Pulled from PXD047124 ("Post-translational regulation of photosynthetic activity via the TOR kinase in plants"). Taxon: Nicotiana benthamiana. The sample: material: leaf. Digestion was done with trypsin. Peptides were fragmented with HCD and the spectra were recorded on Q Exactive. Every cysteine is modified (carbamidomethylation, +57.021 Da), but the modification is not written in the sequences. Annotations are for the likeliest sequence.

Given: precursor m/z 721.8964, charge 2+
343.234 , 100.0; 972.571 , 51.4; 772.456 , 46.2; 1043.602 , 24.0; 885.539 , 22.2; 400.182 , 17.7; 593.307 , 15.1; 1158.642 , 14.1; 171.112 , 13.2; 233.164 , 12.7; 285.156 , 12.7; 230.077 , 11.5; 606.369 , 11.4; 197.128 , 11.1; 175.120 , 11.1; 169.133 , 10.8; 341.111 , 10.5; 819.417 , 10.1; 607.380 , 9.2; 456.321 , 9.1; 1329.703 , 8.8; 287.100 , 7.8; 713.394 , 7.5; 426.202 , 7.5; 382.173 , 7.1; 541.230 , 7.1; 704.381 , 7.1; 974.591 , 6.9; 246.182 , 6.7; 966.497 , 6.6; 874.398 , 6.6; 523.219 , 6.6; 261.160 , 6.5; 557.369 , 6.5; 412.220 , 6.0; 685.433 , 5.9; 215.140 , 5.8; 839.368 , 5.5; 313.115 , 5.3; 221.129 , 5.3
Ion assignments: 246.182 (y2 +VK), 343.234 (y3 +P), 456.321 (y4 +I), 557.369 (y5 +T), 685.433 (y6 +Q), 772.456 (y7 +S), 885.539 (y8 +I), 972.571 (y9 +S), 1043.602 (y10 +A), 1158.642 (y11 +D), 1329.703 (y13 +GN), 171.112 (b2 +LG), 285.156 (b3 +N), 400.182 (b4 +D), 382.173 (b4-H2O), 541.230 (b6-NH3), 713.394 (precursor-NH3 2+), 169.133 (int. PV-CO), 197.128 (int. PV), 215.140 (int. TI), 230.077 (int. ND), 287.100 (int. GND)
Potential peptides:
* LGNDASISQTIPVK - very high
Mods: none
Chemical formula: C62H107N17O22
Monoisotopic mass: 1441.7777 Da
Precursor mass error: +0.4 ppm
Explained intensity: 73%
Cleavages seen: 12 of 13
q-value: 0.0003
Precursor neutral mass: 1441.778 Da
Stretches of unproven order: V13-K14